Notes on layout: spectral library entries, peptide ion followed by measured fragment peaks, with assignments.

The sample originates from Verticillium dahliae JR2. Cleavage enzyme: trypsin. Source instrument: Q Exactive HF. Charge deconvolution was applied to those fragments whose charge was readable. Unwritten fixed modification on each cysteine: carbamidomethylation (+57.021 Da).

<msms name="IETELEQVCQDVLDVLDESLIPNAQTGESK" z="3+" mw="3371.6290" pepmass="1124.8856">
<mass_to_charge>234.144 243.134 245.077 283.139 314.098 328.186 344.180 404.122 411.199 420.209 427.181 443.214 455.209 473.225 503.191 521.257 586.308 602.268 649.315 697.338 698.312 715.353 720.354 731.304 812.374 826.379 829.389 830.376 834.395 843.405 913.443 914.433 924.459 931.448 942.477 944.468 958.431 1026.511 1044.533 1057.490 1102.499 1157.604 1244.632 1345.588 1444.654 1488.695 1672.780</mass_to_charge>
<height>3 3 2 3 4 5 4 3 4 3 4 2 3 6 4 8 4 3 3 2 4 8 5 8 1 1 2 5 2 7 4 7 4 100 15 2 3 1 21 1 1 4 2 4 4 2 3</height>
<assignment>"y2" "b2" "internal DE" "internal PNA" "" "internal DVL" "b3" "internal CQD" "internal PNAQ" "y4" "" "internal DVLD" "b4-H2O" "b4" "internal VCQD" "y5" "b5" "" "y6" "b6-H2O" "" "b6" "y7" "" "" "b7-NH3" "" "" "y8" "b7" "y9-H2O" "y9-NH3" "b8-H2O" "y9" "b8" "" "" "y10-H2O" "y10" "" "b9" "y11" "y12" "b11" "b12" "y14" "b14"</assignment>
</msms>
Confidence in the match: 0.99